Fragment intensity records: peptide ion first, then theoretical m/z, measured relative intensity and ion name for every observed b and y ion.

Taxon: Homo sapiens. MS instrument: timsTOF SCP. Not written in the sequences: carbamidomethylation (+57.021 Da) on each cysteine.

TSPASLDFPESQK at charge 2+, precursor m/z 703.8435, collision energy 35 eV
286.14[73] (b(3)),
357.18[34] (b(4)),
362.20[56] (y(3)),
444.21[47] (b(5)),
588.30[100] (y(5)),
735.37[93] (y(6)),
819.39[21] (b(8)),
850.39[33] (y(7)),
963.48[48] (y(8)),
1050.51[40] (y(9)),
1121.55[56] (y(10)),
1218.60[37] (y(11))

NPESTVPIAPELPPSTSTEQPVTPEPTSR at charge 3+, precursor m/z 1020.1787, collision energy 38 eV
394.20[58] (y(7)^2+),
460.25[28] (y(4)),
492.26[61] (y(9)^2+),
529.23[27] (b(5)),
556.29[57] (y(10)^2+),
628.29[60] (b(6)),
686.35[31] (y(6)),
787.39[23] (y(7)),
838.43[34] (b(8)),
905.94[100] (y(17)^2+),
909.47[25] (b(9)),
962.49[24] (y(18)^2+),
983.52[30] (y(9)),
1075.53[45] (y(20)^2+),
1111.57[19] (y(10)),
1216.12[46] (y(23)^2+)

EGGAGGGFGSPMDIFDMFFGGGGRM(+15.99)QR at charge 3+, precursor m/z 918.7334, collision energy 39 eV
389.19[66] (y(7)^2+),
429.17[61] (b(6)),
486.19[99] (b(7)),
630.29[82] (y(11)^2+),
633.26[76] (b(8)),
690.28[51] (b(9)),
777.32[59] (b(10)),
989.44[68] (y(17)^2+),
1005.41[40] (b(12)),
1032.96[69] (y(18)^2+),
1061.47[15] (y(19)^2+),
1135.00[42] (y(20)^2+),
1163.51[54] (y(21)^2+),
1192.02[100] (y(22)^2+),
1256.05[28] (y(24)^2+),
1380.59[16] (b(15))

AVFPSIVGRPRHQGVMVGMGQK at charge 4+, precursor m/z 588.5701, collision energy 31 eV
275.17[46] (y(2)),
318.18[40] (b(3)),
332.19[9] (y(3)),
463.23[40] (y(4)),
520.25[36] (y(5)),
619.32[55] (y(6)),
664.34[52] (y(12)^2+),
712.87[65] (y(13)^2+),
750.36[9] (y(7)),
751.92[34] (b(14)^2+),
801.45[20] (b(15)^2+),
866.98[38] (b(16)^2+),
868.96[40] (y(16)^2+),
925.50[40] (y(17)^2+),
945.02[100] (b(18)^2+),
969.02[35] (y(18)^2+),
1034.51[47] (y(10)),
1039.05[42] (b(20)^2+)

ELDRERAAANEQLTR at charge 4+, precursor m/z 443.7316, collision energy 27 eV
276.17[33] (y(2)),
380.70[12] (y(6)^2+),
389.25[38] (y(3)),
400.21[23] (b(6)^2+),
471.24[35] (b(8)^2+),
506.76[47] (b(9)^2+),
514.26[39] (b(4)),
517.31[39] (y(4)),
563.78[100] (b(10)^2+),
628.30[39] (b(11)^2+),
646.35[9] (y(5)),
692.33[41] (b(12)^2+),
760.39[21] (y(6))

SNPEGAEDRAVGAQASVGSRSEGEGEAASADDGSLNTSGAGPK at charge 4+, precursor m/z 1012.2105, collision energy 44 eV
299.14[69] (b(3)),
372.22[60] (y(4)),
428.18[58] (b(4)),
429.25[63] (y(5)),
485.20[71] (b(5)),
494.76[73] (y(11)^2+),
516.28[76] (y(6)),
617.33[54] (y(7)),
645.30[52] (y(14)^2+),
685.28[51] (b(7)),
688.82[52] (y(15)^2+),
727.34[77] (b(15)^2+),
731.37[62] (y(8)),
820.39[48] (b(17)^2+),
844.45[100] (y(9)),
852.89[48] (y(19)^2+),
931.48[36] (y(10)),
970.46[68] (b(20)^2+),
988.51[26] (y(11)),
1078.50[82] (b(22)^2+),
1103.53[44] (y(12)),
1171.53[66] (b(24)^2+),
1200.04[52] (b(25)^2+),
1289.60[55] (y(14)),
1335.60[42] (b(28)^2+)

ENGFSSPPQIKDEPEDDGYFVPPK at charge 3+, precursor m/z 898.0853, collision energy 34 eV
341.22[73] (y(3)),
535.21[68] (b(5)),
622.25[50] (b(6)),
632.30[67] (y(11)^2+),
715.33[56] (b(13)^2+),
818.38[100] (y(14)^2+),
1036.00[44] (y(18)^2+),
1185.59[81] (b(11))